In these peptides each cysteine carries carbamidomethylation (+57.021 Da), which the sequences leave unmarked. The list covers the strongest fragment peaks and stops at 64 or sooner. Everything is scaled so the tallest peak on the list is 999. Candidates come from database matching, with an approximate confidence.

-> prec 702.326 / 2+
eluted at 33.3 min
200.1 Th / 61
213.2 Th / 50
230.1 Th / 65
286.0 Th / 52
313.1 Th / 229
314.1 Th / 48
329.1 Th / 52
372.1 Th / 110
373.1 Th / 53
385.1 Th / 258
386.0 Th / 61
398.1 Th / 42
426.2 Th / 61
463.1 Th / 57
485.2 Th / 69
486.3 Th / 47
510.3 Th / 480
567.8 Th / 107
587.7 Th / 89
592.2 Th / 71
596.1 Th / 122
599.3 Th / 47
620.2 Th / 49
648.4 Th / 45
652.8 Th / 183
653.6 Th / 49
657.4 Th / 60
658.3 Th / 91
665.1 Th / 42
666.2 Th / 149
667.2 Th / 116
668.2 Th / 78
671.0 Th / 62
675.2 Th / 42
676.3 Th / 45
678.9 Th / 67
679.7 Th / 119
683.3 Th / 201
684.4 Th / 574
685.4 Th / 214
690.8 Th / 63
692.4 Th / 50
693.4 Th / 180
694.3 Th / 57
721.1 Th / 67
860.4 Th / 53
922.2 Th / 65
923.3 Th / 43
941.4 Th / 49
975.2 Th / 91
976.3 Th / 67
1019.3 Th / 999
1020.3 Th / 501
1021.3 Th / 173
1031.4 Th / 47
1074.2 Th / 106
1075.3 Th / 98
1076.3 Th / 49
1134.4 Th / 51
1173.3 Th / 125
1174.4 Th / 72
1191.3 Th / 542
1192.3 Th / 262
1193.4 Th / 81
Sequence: VLGN(+0.98)PSNEEMNAK
Estimated probability: 0.98
Runners-up: nothing close
Modifications: deamidation on N4
Bonds covered: 8 of 12
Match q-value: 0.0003
Stretches of unproven order: S6-N7, M10-K13
Assigned peaks: 200.1 -> y(2)-H2O, 213.2 -> b(2), 385.1 -> b(4), 386.0 -> b(4) 13C, 463.1 -> y(4), 510.3 -> y(9) 2+, 567.8 -> y(10) 2+, 592.2 -> y(5), 596.1 -> y(11) 2+, 652.8 -> y(12) 2+, 666.2 -> b(7)-NH3, 683.3 -> b(7), 693.4 -> prec-H2O 2+, 922.2 -> y(8), 941.4 -> b(9), 1019.3 -> y(9), 1020.3 -> y(9) 13C, 1134.4 -> y(10), 1173.3 -> y(11)-H2O, 1191.3 -> y(11), 1192.3 -> y(11) 13C

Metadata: Enzyme: trypsin. Which fragmentation method? CID. Fragment m/z values are accurate only to about 0.5.